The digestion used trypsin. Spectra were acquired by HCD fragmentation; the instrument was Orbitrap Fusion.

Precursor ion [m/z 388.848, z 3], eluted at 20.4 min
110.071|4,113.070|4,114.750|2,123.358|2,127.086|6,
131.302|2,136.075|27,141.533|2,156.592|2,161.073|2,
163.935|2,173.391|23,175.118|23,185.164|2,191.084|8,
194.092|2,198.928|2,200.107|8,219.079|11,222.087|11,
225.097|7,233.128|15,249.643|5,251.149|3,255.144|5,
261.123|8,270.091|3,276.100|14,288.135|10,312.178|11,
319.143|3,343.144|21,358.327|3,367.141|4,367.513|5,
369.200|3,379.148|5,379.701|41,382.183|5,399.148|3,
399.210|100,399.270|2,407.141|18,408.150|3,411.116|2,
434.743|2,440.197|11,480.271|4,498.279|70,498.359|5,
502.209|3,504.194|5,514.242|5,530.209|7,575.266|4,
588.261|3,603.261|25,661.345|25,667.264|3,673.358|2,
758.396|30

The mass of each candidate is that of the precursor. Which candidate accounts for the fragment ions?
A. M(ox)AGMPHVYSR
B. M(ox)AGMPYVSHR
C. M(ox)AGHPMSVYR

B (M(ox)AGMPYVSHR). Matched b and y fragment ions: 8 for A, 15 for B and 3 for C.

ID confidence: 0.99
Annotation: 399.210 [y3] | 498.279 [y4] | 379.701 [y6²⁺] | 758.396 [y6] | 136.075 [imm. Y] | 661.345 [y5] | 603.261 [b6-CH4SO] | 175.118 [y1] | 343.144 [b4-CH4SO] | 407.141 [b4] | 233.128 [internal-PY-CO] | 276.100 [b3] | 219.079 [b2] | 312.178 [y2] | 440.197 [b5-CH4SO] | 200.107 [y3²⁺] | 261.123 [internal-PY] | 191.084 [a2] | 225.097 [internal-SH] | 382.183 [y3-NH3] | 504.194 [b5] | 379.148 [a4] | 367.513 [prec-CH4SO³⁺] | 249.643 [y4²⁺] | 110.071 [imm. H] | 480.271 [y4-H2O] | 667.264 [b6] | 156.592 [y2²⁺]